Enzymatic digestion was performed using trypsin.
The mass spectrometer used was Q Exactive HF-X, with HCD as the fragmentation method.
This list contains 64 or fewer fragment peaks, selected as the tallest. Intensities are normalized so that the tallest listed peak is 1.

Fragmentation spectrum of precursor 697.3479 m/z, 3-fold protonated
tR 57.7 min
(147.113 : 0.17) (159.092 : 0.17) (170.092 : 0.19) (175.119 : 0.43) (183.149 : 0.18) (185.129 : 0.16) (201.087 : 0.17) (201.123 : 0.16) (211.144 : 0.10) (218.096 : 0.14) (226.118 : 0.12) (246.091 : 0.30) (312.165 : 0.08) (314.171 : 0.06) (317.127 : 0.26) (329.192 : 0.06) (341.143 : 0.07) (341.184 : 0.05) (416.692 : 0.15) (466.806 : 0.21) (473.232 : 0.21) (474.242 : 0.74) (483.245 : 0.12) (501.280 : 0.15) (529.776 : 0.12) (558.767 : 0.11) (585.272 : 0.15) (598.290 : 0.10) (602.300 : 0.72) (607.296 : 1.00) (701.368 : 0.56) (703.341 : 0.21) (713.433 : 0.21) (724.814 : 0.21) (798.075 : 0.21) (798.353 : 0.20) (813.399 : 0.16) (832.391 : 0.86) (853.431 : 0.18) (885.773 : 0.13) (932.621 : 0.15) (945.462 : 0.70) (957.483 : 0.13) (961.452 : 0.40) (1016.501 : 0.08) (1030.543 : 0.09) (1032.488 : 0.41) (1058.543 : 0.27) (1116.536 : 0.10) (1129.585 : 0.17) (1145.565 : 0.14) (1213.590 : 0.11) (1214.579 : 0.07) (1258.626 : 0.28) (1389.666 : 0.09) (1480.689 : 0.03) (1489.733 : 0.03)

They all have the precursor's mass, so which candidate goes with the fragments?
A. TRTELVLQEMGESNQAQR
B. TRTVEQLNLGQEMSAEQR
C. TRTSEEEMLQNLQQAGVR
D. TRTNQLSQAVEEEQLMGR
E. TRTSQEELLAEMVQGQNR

E

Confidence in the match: 0.99
Annotation: y1+ (175.119), LA internal (185.129), AE internal (201.087), LAE internal (314.171), b7++ (416.692), b8++ (473.232), y4+ (474.242), b9++ (529.776), y5-NH3+ (585.272), y5+ (602.300), y6+ (701.368), b6+ (703.341), b8+ (945.462), y8+ (961.452), y9+ (1032.488), b9+ (1058.543), b10+ (1129.585), y10+ (1145.565), b11+ (1258.626), b12+ (1389.666)